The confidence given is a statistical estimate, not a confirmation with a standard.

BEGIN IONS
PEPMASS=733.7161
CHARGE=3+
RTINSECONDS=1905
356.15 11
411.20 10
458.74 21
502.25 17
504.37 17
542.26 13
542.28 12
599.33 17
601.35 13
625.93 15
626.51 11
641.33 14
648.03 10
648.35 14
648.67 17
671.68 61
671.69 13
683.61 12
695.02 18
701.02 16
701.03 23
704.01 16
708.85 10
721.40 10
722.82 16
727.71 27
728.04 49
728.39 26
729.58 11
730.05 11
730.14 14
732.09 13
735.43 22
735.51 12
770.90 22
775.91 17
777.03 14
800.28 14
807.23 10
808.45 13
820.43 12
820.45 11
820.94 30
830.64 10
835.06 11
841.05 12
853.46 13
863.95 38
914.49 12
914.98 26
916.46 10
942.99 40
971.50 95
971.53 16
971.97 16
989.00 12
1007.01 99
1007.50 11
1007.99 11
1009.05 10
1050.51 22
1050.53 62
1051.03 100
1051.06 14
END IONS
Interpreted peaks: y5 601.35 | y8 +PMS 916.46 | y8(2+) 458.74 | y9(2+) +S 502.25 | y14(2+) 770.90 | y15(2+) +V 820.43 | y18(2+) +GTS 942.99 | y19(2+) +G 971.50 | y20(2+) +A 1007.01 | y20(3+) 671.68 | y21(2+) +S 1050.53 | b12(2+) 542.28 | b18(2+) 863.95 | b7-18 542.26 | b8-18 641.33 | p-18(3+) 727.71 | p-17(3+) 728.04 | y21(2+) iso1 1051.03
Putative peptide: VSAGGTSVSSHILSPMSKGLFH, very strong, 99%
Calculated monoisotopic mass: 2198.1154 Da
Error: +5.0 ppm
Backbone bonds with an ion: 11 of 21
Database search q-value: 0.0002
Residues whose order the peaks leave open: G5-S7, S9-I12, P15-S17, G19-H22

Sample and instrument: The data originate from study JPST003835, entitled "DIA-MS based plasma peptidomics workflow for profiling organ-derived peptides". This one is from Mus musculus. Sample details: material: liver; extract: endogenous peptide extract. The peptides were not produced by a protease digestion step. Measurements were performed with timsTOF HT as the instrument.